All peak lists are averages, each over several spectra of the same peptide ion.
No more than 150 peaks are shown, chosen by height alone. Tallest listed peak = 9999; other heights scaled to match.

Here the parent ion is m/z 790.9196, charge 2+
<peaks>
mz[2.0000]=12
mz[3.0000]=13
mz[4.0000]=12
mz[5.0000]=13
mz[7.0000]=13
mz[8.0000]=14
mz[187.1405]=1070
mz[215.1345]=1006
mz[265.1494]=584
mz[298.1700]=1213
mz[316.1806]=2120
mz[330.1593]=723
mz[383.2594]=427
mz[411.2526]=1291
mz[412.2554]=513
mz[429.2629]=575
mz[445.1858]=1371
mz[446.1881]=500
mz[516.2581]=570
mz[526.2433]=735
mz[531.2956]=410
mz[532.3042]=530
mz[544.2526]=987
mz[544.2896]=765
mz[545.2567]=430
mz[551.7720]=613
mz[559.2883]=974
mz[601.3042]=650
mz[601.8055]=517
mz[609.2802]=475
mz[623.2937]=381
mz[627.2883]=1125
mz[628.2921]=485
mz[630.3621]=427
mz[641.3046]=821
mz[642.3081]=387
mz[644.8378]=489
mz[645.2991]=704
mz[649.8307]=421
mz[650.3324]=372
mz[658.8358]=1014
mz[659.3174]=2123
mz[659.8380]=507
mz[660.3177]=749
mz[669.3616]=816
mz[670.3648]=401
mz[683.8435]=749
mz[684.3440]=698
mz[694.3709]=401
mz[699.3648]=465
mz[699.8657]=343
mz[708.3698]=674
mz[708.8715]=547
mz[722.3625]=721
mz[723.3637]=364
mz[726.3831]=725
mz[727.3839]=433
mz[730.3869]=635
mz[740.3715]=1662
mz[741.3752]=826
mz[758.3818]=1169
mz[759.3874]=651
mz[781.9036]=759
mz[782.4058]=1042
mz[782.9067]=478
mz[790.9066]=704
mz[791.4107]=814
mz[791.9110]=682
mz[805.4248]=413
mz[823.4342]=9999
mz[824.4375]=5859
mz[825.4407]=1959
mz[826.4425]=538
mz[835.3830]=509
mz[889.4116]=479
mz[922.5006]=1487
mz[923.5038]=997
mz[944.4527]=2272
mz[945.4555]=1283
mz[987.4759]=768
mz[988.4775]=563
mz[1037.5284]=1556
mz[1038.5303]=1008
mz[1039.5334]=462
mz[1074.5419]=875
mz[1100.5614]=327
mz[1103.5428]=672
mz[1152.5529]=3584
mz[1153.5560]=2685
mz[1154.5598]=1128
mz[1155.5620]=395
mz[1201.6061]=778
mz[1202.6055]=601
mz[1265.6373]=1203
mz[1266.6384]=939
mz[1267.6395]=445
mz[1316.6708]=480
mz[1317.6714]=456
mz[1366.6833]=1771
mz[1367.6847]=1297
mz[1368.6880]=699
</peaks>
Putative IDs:
- TITIDDVPGHGPIVF | firm, 99%
Theoretical neutral mass: 1579.8246 Da; Bond coverage: 11 of 14; Stretches of unproven order: T1-I2, G11-I13
Peak annotations:
y2	265.1494
y5	532.3042
y6	669.3616
y7	726.3831
y8	823.4342
y9	922.5006
y10	1037.5284
y11	1152.5529
y12	1265.6373
y13	1366.6833
y13++	683.8435
b2	215.1345
b3	316.1806
b4	429.2629
b5	544.2896
b6	659.3174
b7	758.3818
b13	1316.6708
b13++	658.8358
b14++	708.3698
b3-H2O	298.1700
b4-H2O	411.2526
b6-H2O	641.3046
b10-H2O++	516.2581
b13-H2O++	649.8307
b14-H2O++	699.3648
a2	187.1405
a7	730.3869
parent-H2O++	781.9036
parent++	790.9066
internal TID	330.1593
internal TIDD	445.1858
internal PGHGPI	559.2883
b4-H2O iso1	412.2554
internal TIDD iso1	446.1881
b6-H2O iso1	642.3081
b13-H2O++ iso1	650.3324
b6 iso1	660.3177
y6 iso1	670.3648
y13++ iso1	684.3440
b14-H2O++ iso1	699.8657
b14++ iso1	708.8715
y7 iso1	727.3839
b7 iso1	759.3874
parent-H2O++ iso1	782.4058
parent-H2O++ iso2	782.9067
parent++ iso1	791.4107
parent++ iso2	791.9110
y8 iso1	824.4375
y8 iso2	825.4407
y8 iso3	826.4425
y9 iso1	923.5038
y10 iso1	1038.5303
y10 iso2	1039.5334
y11 iso1	1153.5560
y11 iso2	1154.5598
y11 iso3	1155.5620
y12 iso1	1266.6384
y12 iso2	1267.6395
b13 iso1	1317.6714
y13 iso1	1367.6847
y13 iso2	1368.6880

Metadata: Organism: Zea mays. Spectra were acquired by CID fragmentation.